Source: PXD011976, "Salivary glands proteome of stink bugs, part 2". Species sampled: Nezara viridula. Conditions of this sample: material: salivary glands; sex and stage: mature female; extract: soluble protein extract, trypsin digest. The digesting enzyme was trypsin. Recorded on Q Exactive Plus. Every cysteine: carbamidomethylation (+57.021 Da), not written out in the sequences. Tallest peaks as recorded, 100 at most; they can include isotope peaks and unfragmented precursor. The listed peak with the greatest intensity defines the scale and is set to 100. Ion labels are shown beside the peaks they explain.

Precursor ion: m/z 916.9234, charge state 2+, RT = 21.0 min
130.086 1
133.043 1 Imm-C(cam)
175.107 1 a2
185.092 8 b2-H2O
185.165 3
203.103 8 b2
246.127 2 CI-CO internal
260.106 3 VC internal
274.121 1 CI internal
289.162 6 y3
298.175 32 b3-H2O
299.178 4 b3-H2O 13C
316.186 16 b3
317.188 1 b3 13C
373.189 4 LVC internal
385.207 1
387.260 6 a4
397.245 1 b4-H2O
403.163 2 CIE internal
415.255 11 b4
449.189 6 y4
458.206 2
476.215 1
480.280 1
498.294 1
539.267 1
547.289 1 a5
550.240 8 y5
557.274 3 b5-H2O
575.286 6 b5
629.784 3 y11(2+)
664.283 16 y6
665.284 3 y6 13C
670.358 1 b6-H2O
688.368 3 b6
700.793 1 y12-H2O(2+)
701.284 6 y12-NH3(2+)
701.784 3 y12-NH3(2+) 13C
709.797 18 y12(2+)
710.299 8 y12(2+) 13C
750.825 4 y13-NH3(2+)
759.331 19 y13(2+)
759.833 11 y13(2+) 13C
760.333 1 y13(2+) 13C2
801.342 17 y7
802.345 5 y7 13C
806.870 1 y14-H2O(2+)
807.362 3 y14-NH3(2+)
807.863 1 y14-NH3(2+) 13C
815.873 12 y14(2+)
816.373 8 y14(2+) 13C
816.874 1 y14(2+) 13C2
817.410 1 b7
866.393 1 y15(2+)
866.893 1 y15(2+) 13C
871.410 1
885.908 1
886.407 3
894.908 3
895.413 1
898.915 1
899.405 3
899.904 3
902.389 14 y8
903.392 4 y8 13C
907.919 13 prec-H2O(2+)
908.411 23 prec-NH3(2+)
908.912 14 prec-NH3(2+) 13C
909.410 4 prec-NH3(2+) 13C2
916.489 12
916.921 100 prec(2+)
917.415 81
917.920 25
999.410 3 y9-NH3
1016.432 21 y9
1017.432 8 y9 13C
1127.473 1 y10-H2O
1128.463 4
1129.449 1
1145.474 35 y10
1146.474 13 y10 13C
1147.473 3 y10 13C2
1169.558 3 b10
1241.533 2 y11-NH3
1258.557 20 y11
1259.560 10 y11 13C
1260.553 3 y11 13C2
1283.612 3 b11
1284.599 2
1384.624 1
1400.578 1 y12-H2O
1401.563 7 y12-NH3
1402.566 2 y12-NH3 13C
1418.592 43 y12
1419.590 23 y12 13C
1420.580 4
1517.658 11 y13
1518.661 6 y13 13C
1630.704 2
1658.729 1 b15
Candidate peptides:
#1 TTLVCIENTHNTCGGR (prob. 99%)
Formula: C72H121N25O27S2
Error: +0.9 ppm
Backbone bonds with an ion: 14 of 15
Organism: Nezara viridula